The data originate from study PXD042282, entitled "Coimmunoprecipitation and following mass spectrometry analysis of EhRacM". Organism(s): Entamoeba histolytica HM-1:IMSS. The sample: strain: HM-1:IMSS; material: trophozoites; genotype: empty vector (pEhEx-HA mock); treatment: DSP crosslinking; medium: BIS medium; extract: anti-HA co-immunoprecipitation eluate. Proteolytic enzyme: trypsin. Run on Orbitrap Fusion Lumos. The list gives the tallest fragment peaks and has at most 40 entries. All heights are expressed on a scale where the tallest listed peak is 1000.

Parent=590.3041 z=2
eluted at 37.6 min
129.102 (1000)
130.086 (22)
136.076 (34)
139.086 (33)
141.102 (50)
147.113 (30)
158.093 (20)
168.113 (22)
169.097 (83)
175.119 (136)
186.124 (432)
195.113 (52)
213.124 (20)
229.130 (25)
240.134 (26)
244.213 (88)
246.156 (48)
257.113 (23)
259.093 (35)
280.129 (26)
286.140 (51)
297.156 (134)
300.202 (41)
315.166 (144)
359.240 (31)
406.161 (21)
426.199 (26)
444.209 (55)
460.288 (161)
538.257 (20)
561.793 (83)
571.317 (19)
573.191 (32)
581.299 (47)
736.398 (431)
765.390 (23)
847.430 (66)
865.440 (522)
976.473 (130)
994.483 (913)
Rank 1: GKEEFETIAR, very high, 99%
Chemical formula: C51H82N14O18
Mass error: +0.4 ppm
Matched intensity: 70%
Cleavages seen: 8 of 9
Observed mass: 1178.594 Da
Order not fixed by the main ion series: F5-E6
Fragment ions: y1-17 at 158.093 | b2-18 at 168.113 | b2-17 at 169.097 | y1 at 175.119 | b2 at 186.124 | y2-17 at 229.130 | y2 at 246.156 | int EE at 259.093 | b3-18 at 297.156 | b3 at 315.166 | y3 at 359.240 | int EEF at 406.161 | b4-18 at 426.199 | b4 at 444.209 | y4 at 460.288 | y9^2 at 561.793 | y5-18 at 571.317 | precursor-18^2 at 581.299 | y6 at 736.398 | y7-18 at 847.430 | y7 at 865.440 | y8-18 at 976.473 | y8 at 994.483